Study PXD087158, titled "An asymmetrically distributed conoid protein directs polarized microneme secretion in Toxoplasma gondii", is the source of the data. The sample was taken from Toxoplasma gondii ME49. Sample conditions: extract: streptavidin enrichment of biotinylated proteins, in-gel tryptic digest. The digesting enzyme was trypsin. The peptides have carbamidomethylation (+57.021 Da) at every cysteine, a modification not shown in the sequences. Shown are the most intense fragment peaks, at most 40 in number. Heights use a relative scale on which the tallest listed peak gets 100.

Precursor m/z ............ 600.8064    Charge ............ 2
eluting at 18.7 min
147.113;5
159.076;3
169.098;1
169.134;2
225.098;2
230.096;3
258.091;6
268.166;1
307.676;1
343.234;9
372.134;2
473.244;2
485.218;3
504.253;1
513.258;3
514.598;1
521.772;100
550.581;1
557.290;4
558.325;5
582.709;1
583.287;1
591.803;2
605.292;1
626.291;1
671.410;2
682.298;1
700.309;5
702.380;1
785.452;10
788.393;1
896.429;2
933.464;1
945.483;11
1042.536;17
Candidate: SAPCNLSQPVK
Match probability: 0.99
Share of listed intensity explained: 90%; Protein match: SGS domain-containing protein (TGME49_305820, A0A125YLY5); Taxon: Toxoplasma gondii; Observed mass: 1199.598 Da; Residues the ladder does not order: S7-Q8, P9-V10
Peak identities:
147.113 → y1
159.076 → b2
169.098 → internal AP
230.096 → internal PC-CO
258.091 → internal PC
343.234 → y3
372.134 → internal PCN
473.244 → y8++
485.218 → internal PCNL
513.258 → y9-NH3++
521.772 → y9++
557.290 → y10++
558.325 → y5
591.803 → parent-H2O++
671.410 → y6
700.309 → internal PCNLSQ
785.452 → y7
945.483 → y8
1042.536 → y9